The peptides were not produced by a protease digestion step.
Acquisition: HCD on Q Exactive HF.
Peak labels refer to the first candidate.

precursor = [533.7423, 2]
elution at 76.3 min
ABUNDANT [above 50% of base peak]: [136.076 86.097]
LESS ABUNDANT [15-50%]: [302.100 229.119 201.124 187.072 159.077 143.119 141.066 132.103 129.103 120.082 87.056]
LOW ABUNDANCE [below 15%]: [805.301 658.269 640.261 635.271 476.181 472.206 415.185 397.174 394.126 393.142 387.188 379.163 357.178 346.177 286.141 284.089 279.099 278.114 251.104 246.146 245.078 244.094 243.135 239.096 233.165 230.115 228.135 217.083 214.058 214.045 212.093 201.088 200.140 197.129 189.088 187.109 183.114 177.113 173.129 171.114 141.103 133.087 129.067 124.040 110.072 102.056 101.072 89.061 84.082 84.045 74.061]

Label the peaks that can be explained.
y1 +L: 132.103
y2 +N: 246.146
b2 +GE: 187.072
b3 +D: 302.100
b4 +L: 415.185
b5 +G: 472.206
b7 +AD: 658.269
y2-H2O: 228.135
y2-NH3: 229.119
y6-NH3: 635.271
b3-H2O: 284.089
b4-H2O: 397.174
b7-H2O: 640.261
a2: 159.077
a4: 387.188
int GA-CO: 101.072
int GA: 129.067
int LG-CO: 143.119
int LG: 171.114
int ED-CO: 217.083
int GAD: 244.094
int ED: 245.078
int DY-CO: 251.104
int YN: 278.114
int DY: 279.099
int DLG: 286.141
int DLGA: 357.178
int DYN: 393.142
imm. E-H2O: 84.045
imm. L/I: 86.097
imm. N: 87.056
imm. E: 102.056
imm. Y: 136.076

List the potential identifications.
1) GEDLGADYNL: confident, 99%

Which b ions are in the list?
b2, b3, b4, b5 and b7.

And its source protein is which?
Fatty acid synthase (FASN, P49327), residues 2455 to 2464.

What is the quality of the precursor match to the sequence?
Theory gives m/z 533.7380; the error is then +8.0 ppm.